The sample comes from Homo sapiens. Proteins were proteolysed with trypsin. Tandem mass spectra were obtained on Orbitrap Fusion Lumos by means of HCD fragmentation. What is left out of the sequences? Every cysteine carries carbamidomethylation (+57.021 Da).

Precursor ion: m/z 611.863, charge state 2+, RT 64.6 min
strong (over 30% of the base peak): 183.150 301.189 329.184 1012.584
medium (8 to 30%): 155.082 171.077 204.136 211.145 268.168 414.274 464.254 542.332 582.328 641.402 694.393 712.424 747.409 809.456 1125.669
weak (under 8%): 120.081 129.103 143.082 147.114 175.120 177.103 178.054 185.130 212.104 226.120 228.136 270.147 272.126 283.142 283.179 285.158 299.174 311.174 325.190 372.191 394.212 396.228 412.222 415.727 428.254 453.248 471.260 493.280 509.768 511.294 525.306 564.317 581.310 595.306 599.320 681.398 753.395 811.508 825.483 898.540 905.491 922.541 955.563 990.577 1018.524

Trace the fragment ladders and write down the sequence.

The precursor, m/z 611.863 with charge state 2+, has neutral mass 1221.711 Da.

The y ladder begins at 19.018 (water plus a proton) and is read from the C-terminus:
y1 147.114: +128.096 = K
y2 204.136: +57.022 = G
y3 301.189: +97.053 = P
y4 414.274: +113.085 = L/I
y5 542.332: +128.058 = Q
y6 641.402: +99.070 = V
y8 811.508: +170.106 = tentatively A + V, or G + L/I, order unknown
y9 898.540: +87.032 = S
y10 955.563: +57.023 = G
y11 1012.584: +57.021 = G
y12 1125.669: +113.085 = L/I
Subtracting the last y ion from MH+: 97.05 = P

For the b series, read from the N-terminus and start from a proton (1.007):
b2 211.145: +210.138 = tentatively L/I + P, order unknown
b3 268.168: +57.023 = G
b4 325.190: +57.022 = G
b5 412.222: +87.032 = S
b6 511.294: +99.072 = V
b7 582.328: +71.034 = A
b8 681.398: +99.070 = V
b9 809.456: +128.058 = Q
b10 922.541: +113.085 = L/I
Difference between MH+ less water and the last b ion: 282.17 = a gap, left open

Matched to PLGGSVAVQLPGK, 1221.708 Da calc. Telling L from I takes more than these masses.

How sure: near certain
Marked peaks:
  183.150 a2
  301.189 y3
  1012.584 y11
  211.145 b2
  1125.669 y12
  414.274 y4
  582.328 b7
  155.082 int. PG
  204.136 y2
  542.332 y5
  268.168 b3
  809.456 b9
  641.402 y6
  325.190 b4
  299.174 int. AVQ
  147.114 y1
  283.179 y3-H2O
  811.508 y8
  955.563 y10
  681.398 b8
  493.280 b6-H2O
  129.103 y1-H2O
  412.222 b5
  898.540 y9
  922.541 b10
  228.136 int. VQ
  394.212 b5-H2O
  511.294 b6
  525.306 y5-NH3
  564.317 b7-H2O
  396.228 int. QLPG